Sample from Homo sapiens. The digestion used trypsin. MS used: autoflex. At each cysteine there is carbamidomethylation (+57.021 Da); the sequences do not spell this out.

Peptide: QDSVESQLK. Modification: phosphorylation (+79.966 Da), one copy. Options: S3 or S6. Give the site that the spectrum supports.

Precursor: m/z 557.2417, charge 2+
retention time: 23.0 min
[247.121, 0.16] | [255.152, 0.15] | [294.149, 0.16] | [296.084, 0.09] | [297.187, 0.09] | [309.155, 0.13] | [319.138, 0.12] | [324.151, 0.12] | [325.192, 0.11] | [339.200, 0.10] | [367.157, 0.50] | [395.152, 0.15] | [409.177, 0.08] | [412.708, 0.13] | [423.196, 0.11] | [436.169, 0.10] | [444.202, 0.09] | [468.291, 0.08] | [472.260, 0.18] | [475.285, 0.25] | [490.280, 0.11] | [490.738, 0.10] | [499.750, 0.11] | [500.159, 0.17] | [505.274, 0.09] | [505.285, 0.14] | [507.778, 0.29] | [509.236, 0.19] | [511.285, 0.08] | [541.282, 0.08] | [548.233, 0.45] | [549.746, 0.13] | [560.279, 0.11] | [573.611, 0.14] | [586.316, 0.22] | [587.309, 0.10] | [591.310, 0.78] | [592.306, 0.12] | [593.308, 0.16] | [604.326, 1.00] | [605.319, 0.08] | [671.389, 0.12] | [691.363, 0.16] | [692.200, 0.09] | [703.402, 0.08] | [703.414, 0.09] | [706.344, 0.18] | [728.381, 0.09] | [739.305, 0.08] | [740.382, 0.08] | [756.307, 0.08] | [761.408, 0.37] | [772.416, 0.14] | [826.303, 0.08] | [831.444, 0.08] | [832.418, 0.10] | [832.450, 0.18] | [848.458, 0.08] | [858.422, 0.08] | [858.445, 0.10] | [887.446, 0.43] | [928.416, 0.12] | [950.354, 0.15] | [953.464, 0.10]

On the basis of y4 at 475.285, y5 at 604.326 and y6 at 703.402, the site that fits is S3, not S6. Modification site S3, peptide QDS(+79.97)VESQLK.

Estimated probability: 99%
Assigned peaks:
475.285 y4
548.233 precursor-H2O(2+)
586.316 y5-H2O
587.309 y5-NH3
604.326 y5
703.402 y6
756.307 b7-H3PO4
772.416 y7-H3PO4
887.446 y8-H3PO4
950.354 b8-NH3